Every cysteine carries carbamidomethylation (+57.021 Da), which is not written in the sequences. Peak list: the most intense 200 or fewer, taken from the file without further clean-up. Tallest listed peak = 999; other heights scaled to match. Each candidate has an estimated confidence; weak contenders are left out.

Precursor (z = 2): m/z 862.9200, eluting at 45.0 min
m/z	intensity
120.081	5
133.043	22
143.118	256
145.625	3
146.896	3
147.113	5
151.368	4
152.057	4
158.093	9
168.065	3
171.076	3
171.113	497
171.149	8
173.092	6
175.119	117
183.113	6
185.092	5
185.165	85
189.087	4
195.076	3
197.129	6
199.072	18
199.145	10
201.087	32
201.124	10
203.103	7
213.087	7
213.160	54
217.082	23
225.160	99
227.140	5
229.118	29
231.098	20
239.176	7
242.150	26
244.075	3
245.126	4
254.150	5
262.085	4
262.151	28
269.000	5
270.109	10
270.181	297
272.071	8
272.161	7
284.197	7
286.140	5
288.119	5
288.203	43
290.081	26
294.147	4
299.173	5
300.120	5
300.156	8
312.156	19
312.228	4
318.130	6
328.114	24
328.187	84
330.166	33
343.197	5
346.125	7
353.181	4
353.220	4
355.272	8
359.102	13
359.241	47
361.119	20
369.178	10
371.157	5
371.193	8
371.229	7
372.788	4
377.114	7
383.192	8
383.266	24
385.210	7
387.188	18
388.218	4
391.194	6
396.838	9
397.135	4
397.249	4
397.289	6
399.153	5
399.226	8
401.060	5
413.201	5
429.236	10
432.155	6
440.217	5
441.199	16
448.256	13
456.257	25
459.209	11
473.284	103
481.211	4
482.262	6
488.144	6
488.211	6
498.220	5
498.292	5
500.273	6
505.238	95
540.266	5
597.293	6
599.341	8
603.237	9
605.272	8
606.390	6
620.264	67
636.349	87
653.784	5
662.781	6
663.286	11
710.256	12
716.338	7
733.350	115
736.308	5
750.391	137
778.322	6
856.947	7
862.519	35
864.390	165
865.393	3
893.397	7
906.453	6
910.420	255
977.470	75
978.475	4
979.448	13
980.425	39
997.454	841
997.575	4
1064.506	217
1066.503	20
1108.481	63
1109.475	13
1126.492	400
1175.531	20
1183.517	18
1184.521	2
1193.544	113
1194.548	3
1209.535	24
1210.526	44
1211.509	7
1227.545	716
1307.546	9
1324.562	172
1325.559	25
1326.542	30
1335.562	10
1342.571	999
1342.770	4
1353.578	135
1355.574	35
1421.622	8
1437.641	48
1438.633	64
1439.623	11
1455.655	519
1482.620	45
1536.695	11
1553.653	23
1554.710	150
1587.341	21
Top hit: AVVLDTESCNYNAIR, probability 99%
PTMs: only the fixed ones
Chemical formula: C72H117N21O26S
Monoisotopic mass: 1723.8199 Da
Intensity explained: 77%
Bond coverage: 13 of 14
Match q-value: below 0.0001
Residues whose order the peaks leave open: A1-V2
Fragment assignments:
* 175.119 = y1
* 288.203 = y2
* 359.241 = y3
* 473.284 = y4
* 636.349 = y5
* 750.391 = y6
* 910.420 = y7
* 997.454 = y8
* 1126.492 = y9
* 1227.545 = y10
* 1342.571 = y11
* 1455.655 = y12
* 1554.710 = y13
* 171.113 = b2
* 270.181 = b3
* 383.266 = b4
* 498.292 = b5
* 599.341 = b6
* 1437.641 = b13
* 158.093 = y1-NH3
* 456.257 = y4-NH3
* 893.397 = y7-NH3
* 979.448 = y8-H2O
* 980.425 = y8-NH3
* 1108.481 = y9-H2O
* 1209.535 = y10-H2O
* 1210.526 = y10-NH3
* 605.272 = y10-H2O 2+
* 1324.562 = y11-H2O
* 662.781 = y11-H2O 2+
* 1438.633 = y12-NH3
* 143.118 = a2
* 355.272 = a4
* 171.149 = int(VV-CO)
* 185.165 = int(VL-CO)
* 189.087 = int(DT-CO)
* 199.072 = int(DT-H2O)
* 199.145 = int(VV)
* 201.124 = int(LD-CO)
* 203.103 = int(TE-CO)
* 213.087 = int(TE-H2O)
* 213.160 = int(VL)
* 217.082 = int(DT)
* 229.118 = int(LD)
* 231.098 = int(TE)
* 299.173 = int(NAI)
* 300.120 = int(TES-H2O)
* 312.156 = int(LDT-H2O)
* 312.228 = int(VVL)
* 318.130 = int(TES)
* 328.114 = int(DTE-H2O)
* 328.187 = int(VLD)
* 330.166 = int(LDT)
* 346.125 = int(DTE)
* 359.102 = int(ESC-H2O)
* 377.114 = int(ESC)
* 429.236 = int(VLDT)
* 459.209 = int(LDTE)
* 133.043 = immonium C(cam)
* 1109.475 = y9-H2O isotope
* 1325.559 = y11-H2O isotope
Another precursor seems to contribute: AVAECESLMLDNESR/2 at m/z 862.39, with b3 242.150, y2 262.151, b4 371.193, y3 391.194, y4 505.238, y5 620.264, y6 733.350, y7 864.390, y8 977.470, y9 1064.506, y10 1193.544, y11 1353.578, y12 1482.620, y13 1553.653

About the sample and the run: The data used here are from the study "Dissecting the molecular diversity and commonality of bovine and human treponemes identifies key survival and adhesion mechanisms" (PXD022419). Sample details: organism: Treponema phagedenis; material: cell pellet. Proteins were digested with trypsin. MS/MS acquired on Q Exactive.